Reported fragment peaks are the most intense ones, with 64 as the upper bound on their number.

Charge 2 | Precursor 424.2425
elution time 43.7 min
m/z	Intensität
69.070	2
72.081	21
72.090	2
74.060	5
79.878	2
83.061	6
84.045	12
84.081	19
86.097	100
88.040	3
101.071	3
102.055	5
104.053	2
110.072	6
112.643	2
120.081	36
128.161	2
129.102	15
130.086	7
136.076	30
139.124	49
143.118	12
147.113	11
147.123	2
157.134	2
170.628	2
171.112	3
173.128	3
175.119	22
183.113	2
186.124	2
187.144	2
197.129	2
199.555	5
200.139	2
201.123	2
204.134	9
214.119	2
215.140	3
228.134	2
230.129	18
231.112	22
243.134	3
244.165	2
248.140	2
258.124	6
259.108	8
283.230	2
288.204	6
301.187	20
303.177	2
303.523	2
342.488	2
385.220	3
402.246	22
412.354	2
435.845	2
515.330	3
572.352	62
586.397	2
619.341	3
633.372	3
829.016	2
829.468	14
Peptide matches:
* QFGLNIR, probability 99%
Modified residues: none; Chemical formula: C38H62N12O10; Calculated monoisotopic mass: 846.4712 Da; Matched intensity: 48%; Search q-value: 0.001; From protein: Synapse formation protein (G4VSB8); Measured neutral mass: 846.470 Da
Fragment assignments: 86.097 immonium L/I, 572.352 y5, 120.081 immonium F, 402.246 y3, 175.119 y1, 143.118 int GL-CO, 84.045 immonium Q-NH3, 259.108 b2-NH3, 288.204 y2, 258.124 b2-H2O, 101.071 a1, 171.112 int GL, 515.330 y4, 385.220 y3-NH3, 200.139 int LN-CO, 248.140 a2, 228.134 int LN

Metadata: Taxonomy: Schistosoma mansoni. Conditions of this sample: material: esophageal fragment; time: adult, 45 days after mouse infection. The digesting enzyme was trypsin.